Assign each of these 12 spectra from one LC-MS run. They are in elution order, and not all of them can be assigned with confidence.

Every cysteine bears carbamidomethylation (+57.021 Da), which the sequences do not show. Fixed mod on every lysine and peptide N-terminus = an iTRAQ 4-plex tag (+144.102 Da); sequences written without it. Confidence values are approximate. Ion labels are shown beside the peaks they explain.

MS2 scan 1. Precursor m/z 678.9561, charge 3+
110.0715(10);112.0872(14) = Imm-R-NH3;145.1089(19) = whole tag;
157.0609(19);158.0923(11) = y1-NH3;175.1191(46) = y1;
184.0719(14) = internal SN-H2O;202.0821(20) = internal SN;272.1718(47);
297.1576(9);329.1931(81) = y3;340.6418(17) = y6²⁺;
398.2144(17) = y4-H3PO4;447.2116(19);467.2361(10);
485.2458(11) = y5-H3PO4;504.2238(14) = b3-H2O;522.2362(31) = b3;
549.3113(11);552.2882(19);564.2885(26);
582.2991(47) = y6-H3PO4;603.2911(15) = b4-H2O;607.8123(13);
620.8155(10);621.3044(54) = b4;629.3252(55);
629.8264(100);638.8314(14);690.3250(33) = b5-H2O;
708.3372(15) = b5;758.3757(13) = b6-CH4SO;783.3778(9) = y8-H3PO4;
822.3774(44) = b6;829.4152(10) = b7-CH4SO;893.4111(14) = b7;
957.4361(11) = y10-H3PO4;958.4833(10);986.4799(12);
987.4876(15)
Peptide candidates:
1) M[+15.9949]ETVSNASSSSNPSS[+79.9663]PGR (confidence 95%)
Error: -0.9 ppm

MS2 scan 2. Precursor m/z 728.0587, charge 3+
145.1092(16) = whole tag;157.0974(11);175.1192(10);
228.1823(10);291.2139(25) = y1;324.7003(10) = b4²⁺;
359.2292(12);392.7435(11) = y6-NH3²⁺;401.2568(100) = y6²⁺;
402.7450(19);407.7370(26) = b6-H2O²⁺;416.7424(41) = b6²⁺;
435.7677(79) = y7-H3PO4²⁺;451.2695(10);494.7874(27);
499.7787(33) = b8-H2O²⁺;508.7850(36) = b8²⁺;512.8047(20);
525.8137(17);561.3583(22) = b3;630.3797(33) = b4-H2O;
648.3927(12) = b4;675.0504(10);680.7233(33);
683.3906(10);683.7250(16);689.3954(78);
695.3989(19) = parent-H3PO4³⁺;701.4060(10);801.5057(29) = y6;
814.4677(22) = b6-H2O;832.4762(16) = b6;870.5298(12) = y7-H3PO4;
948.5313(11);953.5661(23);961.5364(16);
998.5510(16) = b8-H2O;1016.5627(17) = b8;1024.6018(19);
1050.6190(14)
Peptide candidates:
1) SGKSPSPSPTS[+79.9663]PGSLRK (confidence 90%)
Error: +1.0 ppm

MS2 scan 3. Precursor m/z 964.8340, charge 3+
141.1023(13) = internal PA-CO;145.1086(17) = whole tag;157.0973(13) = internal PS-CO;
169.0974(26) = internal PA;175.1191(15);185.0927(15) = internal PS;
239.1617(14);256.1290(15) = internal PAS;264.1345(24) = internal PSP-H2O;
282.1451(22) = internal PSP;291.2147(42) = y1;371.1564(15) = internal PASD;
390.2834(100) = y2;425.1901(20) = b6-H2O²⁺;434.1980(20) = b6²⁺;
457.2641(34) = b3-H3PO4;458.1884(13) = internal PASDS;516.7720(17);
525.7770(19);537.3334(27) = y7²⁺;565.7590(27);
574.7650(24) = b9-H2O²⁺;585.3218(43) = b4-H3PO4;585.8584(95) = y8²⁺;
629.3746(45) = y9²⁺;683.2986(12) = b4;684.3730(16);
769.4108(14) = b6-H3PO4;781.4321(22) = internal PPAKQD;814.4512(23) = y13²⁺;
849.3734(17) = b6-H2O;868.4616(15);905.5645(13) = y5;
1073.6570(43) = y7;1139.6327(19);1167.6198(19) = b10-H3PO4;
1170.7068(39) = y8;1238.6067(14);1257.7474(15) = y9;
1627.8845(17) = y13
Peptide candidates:
1) RS[+79.9663]SQPSPTTVPASDSPPAKQDVK (confidence 45%)
2) RSS[+79.9663]QPSPTTVPASDSPPAKQDVK (confidence 45%)
Too few site-determining ions to place the modification firmly.

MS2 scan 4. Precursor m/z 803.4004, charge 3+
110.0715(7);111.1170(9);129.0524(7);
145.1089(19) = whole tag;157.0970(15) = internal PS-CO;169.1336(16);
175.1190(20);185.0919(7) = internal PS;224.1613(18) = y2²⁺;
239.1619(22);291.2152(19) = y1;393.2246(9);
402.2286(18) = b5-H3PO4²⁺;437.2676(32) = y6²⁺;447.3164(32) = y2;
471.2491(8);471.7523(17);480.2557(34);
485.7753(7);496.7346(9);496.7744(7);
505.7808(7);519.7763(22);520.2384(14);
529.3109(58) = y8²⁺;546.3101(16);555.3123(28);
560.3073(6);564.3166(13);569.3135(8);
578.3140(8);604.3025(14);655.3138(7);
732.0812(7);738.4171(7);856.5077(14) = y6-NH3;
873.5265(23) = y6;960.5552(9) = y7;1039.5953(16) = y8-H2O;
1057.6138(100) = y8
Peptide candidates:
1) TS[+79.9663]SKESS[+79.9663]PVPSPTLDRK (confidence 20%)
2) TSS[+79.9663]KESS[+79.9663]PVPSPTLDRK (confidence 20%)
3) T[+79.9663]SSKESS[+79.9663]PVPSPTLDRK (confidence 15%)
4) TS[+79.9663]SKES[+79.9663]SPVPSPTLDRK (confidence 10%)
Too few site-determining ions to place the modification firmly.

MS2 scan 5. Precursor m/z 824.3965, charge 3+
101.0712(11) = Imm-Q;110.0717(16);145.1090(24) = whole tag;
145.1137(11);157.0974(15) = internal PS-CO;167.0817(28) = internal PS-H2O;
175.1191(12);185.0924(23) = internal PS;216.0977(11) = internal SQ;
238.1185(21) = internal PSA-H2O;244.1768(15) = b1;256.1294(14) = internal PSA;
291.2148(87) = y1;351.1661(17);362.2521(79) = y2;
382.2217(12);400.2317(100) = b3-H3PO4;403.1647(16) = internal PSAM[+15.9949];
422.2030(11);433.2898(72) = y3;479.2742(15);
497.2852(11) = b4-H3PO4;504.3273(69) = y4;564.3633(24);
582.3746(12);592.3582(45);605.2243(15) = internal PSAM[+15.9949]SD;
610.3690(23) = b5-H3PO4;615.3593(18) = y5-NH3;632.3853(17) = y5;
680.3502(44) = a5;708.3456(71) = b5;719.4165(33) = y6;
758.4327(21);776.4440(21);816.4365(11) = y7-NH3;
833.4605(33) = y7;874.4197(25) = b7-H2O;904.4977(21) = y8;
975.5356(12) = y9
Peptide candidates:
1) VSS[+79.9663]PLPSPSAM[+15.9949]SDAANSQAAAK (confidence 85%)
2) VS[+79.9663]SPLPSPSAM[+15.9949]SDAANSQAAAK (confidence 15%)
Too few site-determining ions to place the modification firmly.
Error: +0.9 ppm

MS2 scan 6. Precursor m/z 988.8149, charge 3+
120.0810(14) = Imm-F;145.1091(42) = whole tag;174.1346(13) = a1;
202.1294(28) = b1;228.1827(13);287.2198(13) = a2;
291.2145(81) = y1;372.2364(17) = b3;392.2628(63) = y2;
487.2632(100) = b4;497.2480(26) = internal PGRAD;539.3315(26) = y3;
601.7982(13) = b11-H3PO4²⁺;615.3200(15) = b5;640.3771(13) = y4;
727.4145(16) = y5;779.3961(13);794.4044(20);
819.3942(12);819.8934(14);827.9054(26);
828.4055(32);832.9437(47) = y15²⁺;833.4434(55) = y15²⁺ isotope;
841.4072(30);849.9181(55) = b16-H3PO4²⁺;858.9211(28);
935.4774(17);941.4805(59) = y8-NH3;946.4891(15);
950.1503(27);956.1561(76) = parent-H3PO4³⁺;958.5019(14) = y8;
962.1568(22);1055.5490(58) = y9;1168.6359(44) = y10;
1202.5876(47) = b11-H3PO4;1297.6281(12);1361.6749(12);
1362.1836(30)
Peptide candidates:
1) GLGDQSSSRTS[+79.9663]PGRADLPGSSSTFTK (confidence 75%)
2) GLGDQS[+79.9663]SSRTSPGRADLPGSSSTFTK (confidence 10%)
3) GLGDQSS[+79.9663]SRTSPGRADLPGSSSTFTK (confidence 5%)
Too few site-determining ions to place the modification firmly.

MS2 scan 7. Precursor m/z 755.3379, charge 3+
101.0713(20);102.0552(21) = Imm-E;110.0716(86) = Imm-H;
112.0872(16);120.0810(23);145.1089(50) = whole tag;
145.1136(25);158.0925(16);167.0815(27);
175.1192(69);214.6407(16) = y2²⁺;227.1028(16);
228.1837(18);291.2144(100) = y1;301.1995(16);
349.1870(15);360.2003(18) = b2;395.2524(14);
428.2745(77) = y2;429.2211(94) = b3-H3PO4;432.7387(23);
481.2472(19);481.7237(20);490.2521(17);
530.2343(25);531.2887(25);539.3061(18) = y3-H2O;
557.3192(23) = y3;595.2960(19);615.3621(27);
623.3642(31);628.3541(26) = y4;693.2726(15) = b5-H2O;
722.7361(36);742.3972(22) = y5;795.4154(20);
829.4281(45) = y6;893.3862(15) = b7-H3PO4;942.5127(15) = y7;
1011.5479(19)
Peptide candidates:
1) TNS[+79.9663]PSIS[+79.9663]PSM[+15.9949]LSNAEHK (confidence 65%)
2) TNS[+79.9663]PS[+79.9663]ISPSM[+15.9949]LSNAEHK (confidence 30%)
Too few site-determining ions to place the modification firmly.

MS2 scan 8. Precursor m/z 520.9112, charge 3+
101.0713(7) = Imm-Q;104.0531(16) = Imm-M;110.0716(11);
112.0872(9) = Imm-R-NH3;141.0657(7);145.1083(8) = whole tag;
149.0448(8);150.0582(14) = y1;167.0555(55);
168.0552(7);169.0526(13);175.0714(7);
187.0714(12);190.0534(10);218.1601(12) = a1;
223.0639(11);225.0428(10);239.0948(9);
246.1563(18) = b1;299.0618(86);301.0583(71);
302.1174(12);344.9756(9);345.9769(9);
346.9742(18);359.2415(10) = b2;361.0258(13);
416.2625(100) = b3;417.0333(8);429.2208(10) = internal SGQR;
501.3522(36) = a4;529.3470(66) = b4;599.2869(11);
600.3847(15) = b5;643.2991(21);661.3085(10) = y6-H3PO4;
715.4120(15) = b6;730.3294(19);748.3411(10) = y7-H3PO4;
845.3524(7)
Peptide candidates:
1) TLGLADSGQRST[+79.9663]M (confidence 40%)
2) TLGLADSGQRS[+79.9663]TM (confidence 40%)
3) TLGLADS[+79.9663]GQRSTM (confidence 15%)
Too few site-determining ions to place the modification firmly.

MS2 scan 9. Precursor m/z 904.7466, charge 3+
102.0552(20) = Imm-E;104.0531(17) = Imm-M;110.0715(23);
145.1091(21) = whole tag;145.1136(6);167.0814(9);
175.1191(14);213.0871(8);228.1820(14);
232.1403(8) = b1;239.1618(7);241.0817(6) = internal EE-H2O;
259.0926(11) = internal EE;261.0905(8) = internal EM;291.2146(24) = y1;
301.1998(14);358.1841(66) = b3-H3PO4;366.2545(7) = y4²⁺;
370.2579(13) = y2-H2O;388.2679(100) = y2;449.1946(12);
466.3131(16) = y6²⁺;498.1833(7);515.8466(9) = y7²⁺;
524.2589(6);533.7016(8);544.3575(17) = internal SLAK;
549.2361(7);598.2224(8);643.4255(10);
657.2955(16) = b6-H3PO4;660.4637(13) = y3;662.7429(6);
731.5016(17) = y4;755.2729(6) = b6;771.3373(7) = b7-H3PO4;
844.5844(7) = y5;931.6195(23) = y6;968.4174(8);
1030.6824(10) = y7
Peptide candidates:
1) SGS[+79.9663]PSDNS[+79.9663]GAEEMEVSLAKPK (confidence 95%)
Error: +1.9 ppm

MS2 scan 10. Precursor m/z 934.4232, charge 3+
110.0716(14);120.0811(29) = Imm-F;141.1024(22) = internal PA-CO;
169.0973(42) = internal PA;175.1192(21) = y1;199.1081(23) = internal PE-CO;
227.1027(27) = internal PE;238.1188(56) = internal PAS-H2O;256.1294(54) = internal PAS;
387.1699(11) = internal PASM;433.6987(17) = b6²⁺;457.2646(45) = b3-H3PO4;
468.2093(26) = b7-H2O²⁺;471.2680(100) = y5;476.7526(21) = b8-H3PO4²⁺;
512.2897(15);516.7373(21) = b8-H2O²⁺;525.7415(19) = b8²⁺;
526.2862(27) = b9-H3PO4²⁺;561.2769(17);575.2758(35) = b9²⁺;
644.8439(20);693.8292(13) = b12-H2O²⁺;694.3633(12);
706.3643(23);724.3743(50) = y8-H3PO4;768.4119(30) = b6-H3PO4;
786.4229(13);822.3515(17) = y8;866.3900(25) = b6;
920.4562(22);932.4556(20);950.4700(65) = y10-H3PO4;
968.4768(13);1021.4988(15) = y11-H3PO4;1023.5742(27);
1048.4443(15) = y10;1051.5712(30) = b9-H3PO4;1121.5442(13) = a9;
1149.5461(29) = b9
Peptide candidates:
1) SRS[+79.9663]PVDSPVPASMFAPEPSS[+79.9663]PGAAR (confidence 70%)
2) S[+79.9663]RSPVDSPVPASMFAPEPSS[+79.9663]PGAAR (confidence 10%)
3) SRS[+79.9663]PVDSPVPASMFAPEPS[+79.9663]SPGAAR (confidence 5%)
Too few site-determining ions to place the modification firmly.

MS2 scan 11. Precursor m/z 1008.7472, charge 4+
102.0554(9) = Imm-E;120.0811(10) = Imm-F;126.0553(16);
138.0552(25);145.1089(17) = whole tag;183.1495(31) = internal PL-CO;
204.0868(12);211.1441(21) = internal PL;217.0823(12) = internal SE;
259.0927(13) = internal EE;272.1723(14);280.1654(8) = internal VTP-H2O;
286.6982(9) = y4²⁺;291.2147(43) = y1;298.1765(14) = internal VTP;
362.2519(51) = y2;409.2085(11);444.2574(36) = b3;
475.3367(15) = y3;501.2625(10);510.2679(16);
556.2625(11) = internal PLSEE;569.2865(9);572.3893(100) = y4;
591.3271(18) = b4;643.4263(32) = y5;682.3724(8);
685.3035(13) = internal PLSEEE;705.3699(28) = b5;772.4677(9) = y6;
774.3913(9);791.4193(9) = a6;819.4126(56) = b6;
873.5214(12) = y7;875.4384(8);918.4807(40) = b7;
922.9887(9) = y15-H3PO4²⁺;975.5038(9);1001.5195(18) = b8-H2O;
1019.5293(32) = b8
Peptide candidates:
1) VAEFNNVTPLSEEEVTSVKDMS[+79.9663]PSAETEAPLAK (confidence 60%)
2) VAEFNNVTPLSEEEVTSVKDMSPS[+79.9663]AETEAPLAK (confidence 15%)
Too few site-determining ions to place the modification firmly.

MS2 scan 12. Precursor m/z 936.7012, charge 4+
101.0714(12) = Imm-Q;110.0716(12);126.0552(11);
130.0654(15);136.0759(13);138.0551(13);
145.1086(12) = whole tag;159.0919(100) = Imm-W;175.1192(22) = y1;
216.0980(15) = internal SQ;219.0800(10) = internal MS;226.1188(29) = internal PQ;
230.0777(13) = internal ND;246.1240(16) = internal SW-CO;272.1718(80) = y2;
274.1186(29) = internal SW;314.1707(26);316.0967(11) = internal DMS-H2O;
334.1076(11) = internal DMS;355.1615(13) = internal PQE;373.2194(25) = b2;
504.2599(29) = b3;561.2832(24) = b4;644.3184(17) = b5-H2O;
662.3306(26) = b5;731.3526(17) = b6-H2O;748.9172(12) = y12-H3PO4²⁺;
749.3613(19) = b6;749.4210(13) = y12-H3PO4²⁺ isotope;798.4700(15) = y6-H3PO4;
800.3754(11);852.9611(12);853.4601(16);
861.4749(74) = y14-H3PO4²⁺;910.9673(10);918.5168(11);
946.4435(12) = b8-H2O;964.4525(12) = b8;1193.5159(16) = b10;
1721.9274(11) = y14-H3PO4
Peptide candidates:
1) VEMGTSSQNDVDMSWIPQETLNQINKAS[+79.9663]PR (confidence 90%)
Error: +4.8 ppm

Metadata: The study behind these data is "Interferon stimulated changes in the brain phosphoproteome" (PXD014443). The sample analysed here came from Mus musculus. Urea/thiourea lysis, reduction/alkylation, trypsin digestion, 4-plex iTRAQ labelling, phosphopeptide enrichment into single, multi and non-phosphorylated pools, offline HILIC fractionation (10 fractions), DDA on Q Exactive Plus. Digestion protease: trypsin.